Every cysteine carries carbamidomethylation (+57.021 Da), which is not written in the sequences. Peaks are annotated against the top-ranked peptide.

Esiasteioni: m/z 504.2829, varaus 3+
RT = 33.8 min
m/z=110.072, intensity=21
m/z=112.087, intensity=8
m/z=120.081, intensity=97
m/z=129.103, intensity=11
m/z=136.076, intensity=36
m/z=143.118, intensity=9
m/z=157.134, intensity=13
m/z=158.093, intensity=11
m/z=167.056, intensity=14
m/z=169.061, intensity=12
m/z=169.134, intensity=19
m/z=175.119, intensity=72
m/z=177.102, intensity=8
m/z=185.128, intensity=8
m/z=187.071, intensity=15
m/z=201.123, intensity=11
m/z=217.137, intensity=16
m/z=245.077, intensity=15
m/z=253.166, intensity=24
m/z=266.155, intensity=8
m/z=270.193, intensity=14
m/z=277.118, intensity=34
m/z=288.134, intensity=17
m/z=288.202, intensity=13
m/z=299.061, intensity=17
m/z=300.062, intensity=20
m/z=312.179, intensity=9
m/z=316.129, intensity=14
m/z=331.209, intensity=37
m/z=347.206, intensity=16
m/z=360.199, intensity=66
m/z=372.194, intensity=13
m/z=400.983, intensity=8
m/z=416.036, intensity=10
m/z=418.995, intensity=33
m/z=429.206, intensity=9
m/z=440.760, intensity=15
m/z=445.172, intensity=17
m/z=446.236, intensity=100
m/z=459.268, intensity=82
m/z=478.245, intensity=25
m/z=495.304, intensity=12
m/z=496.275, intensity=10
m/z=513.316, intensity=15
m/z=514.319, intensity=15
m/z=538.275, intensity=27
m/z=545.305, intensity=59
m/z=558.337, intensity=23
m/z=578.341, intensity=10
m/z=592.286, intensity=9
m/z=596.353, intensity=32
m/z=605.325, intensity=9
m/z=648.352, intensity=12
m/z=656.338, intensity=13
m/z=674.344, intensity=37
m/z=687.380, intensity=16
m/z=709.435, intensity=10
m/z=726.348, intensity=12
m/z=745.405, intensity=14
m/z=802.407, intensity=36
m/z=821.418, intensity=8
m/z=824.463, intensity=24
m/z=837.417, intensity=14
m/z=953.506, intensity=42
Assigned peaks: 459.268 -> y4, 175.119 -> y1, 360.199 -> y3, 953.506 -> b8, 802.407 -> y7, 596.353 -> b5, 824.463 -> b7, 253.166 -> b2-NH3, 558.337 -> y5, 687.380 -> y6, 270.193 -> b2, 495.304 -> b4, 158.093 -> y1-NH3, 578.341 -> b5-H2O, 709.435 -> b6, 112.087 -> imm. R-NH3
ID: LRPQTLDEVVGQR (almost certain, 99%)
Matched intensity: 33%; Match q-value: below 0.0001; Protein match: Polynucleotide enzyme with nucleotide triphosphate hydrolase domain (FRAAL5255, Q0RF62); Position in protein: 64-76; Organism: Frankia alni; Order not fixed by the main ion series: L1-R2, P3-Q4, G11-Q12

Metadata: Sample origin: Frankia alni ACN14a. Conditions of this sample: strain: ACN14a. enzyme=trypsin. The data come from Q Exactive.